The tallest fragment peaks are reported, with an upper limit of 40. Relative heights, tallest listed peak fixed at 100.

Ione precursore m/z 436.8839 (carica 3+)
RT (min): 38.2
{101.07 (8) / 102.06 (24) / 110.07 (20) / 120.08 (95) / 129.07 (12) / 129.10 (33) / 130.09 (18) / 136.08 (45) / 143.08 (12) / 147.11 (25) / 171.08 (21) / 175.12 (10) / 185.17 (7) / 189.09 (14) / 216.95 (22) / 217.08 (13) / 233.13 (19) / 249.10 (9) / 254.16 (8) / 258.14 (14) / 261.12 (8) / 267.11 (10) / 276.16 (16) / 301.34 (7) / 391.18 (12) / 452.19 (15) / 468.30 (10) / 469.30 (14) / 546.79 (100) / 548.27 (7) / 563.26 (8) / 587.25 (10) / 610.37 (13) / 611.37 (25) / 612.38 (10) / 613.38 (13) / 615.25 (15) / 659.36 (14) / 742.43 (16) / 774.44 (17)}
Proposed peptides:
- TDPRYIEMQR	strong
Modified residues: none
Elemental formula: C55H89N17O18S
Mass error: +0.5 ppm
Backbone bonds with an ion: 3 of 9
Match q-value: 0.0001
From protein: ATP-dependent DNA/RNA helicase DHX36 (Dhx36, Q8VHK9)
Organism: Mus musculus
Stretches of unproven order: T1-D2, P3-I6, E7-Q9
Explained peaks:
{101.07 (8) immonium Q / 102.06 (24) immonium E / 110.07 (20) unknown / 120.08 (95) unknown / 129.07 (12) unknown / 129.10 (33) unknown / 130.09 (18) unknown / 136.08 (45) immonium Y / 143.08 (12) unknown / 147.11 (25) unknown / 171.08 (21) unknown / 175.12 (10) y1 / 185.17 (7) unknown / 189.09 (14) a2 / 216.95 (22) unknown / 217.08 (13) b2 / 233.13 (19) unknown / 249.10 (9) unknown / 254.16 (8) unknown / 258.14 (14) unknown / 261.12 (8) unknown / 267.11 (10) unknown / 276.16 (16) unknown / 301.34 (7) unknown / 391.18 (12) unknown / 452.19 (15) unknown / 468.30 (10) unknown / 469.30 (14) unknown / 546.79 (100) y8^2 / 548.27 (7) unknown / 563.26 (8) y4 / 587.25 (10) unknown / 610.37 (13) unknown / 611.37 (25) unknown / 612.38 (10) unknown / 613.38 (13) unknown / 615.25 (15) unknown / 659.36 (14) unknown / 742.43 (16) unknown / 774.44 (17) unknown}

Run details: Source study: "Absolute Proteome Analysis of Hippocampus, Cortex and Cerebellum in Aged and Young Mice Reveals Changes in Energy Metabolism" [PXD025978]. The sample material stems from Mus musculus. Recorded for this sample: strain: C57BL/10J; extract: SDS lysate, MED FASP LysC and trypsin digest. Proteins were subjected to digestion with trypsin. The measurements used Q Exactive HF as the mass spectrometer and HCD for fragmentation.